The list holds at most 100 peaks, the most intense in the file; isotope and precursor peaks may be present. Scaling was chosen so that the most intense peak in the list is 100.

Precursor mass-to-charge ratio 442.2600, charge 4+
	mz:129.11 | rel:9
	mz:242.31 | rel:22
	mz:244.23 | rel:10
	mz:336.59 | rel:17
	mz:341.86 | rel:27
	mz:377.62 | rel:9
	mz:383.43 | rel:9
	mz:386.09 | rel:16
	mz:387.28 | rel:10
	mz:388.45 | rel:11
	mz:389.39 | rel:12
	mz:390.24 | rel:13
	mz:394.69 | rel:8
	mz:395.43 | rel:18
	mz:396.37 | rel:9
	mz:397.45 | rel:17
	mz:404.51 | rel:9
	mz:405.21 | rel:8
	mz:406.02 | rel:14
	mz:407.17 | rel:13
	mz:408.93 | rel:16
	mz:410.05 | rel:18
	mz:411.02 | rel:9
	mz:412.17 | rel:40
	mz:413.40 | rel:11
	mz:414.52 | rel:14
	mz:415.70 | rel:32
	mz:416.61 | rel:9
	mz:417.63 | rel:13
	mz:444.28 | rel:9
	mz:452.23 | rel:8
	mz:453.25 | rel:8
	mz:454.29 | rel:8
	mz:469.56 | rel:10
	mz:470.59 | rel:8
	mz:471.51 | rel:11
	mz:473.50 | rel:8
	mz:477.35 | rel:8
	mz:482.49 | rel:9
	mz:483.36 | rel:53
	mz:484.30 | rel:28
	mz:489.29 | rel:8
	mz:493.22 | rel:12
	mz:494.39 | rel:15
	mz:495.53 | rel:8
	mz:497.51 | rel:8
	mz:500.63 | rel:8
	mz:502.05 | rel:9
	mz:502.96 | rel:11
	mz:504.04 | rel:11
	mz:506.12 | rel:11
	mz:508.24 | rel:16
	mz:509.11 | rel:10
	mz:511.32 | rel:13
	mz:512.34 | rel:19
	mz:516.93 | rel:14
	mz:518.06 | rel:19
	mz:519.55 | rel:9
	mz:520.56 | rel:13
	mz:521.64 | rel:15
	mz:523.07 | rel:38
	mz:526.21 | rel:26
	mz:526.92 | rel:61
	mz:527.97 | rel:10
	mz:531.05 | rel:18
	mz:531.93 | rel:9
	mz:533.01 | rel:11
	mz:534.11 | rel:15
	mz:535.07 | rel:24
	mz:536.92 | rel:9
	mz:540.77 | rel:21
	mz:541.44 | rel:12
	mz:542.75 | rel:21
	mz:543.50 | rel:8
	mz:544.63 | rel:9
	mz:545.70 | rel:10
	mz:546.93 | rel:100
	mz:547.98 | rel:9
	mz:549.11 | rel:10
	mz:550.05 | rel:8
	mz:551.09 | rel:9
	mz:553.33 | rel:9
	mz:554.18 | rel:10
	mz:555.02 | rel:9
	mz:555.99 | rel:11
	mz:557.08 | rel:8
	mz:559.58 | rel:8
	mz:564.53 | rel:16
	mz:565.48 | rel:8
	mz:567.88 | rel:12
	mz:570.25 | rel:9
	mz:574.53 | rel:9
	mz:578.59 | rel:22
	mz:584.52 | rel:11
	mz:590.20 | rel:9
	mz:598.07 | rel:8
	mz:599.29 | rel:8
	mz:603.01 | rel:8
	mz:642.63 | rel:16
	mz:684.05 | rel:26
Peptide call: KASIAQVKEEAKPAAPK
How sure: 0.99
Modified residues: none | Elemental formula: C78H136N22O24 | Intensity explained: 18% | Bonds covered: 6 of 16 | Precursor neutral mass: 1765.011 Da | Stretches of unproven order: S3-I4, A5-Q6, V7-K12, P13-A15, P16-K17
Peak identities: y2 at 244.23, y4 or b11³⁺ at 386.09, b5-NH3 at 454.29, y5 at 483.36, y15³⁺ at 523.07, y16³⁺ at 546.93, y11²⁺ at 584.52, b6 at 599.29, y13²⁺ at 684.05

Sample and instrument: Sample organism: Drosophila melanogaster. The study identifies in vivo interaction partners of the toxic C9orf72 arginine-rich dipeptide repeat proteins (polyGR, polyPR) in adult Drosophila neurons. Tagged dipeptide proteins were expressed in adult neurons and purified by tandem affinity purification for LC-MS/MS, with polyGA as negative control and three independent replicates. Sample details: material: brain (adult neurons); genotype: elavGS-driven polyPR (90-100 repeats) with GSTAP tag; treatment: bait: polyPR; extract: tandem affinity purification (GSTAP). The sample was digested using trypsin. Which instrument and fragmentation? LTQ Orbitrap Velos and CID. Fragment m/z values are accurate only to about 0.5.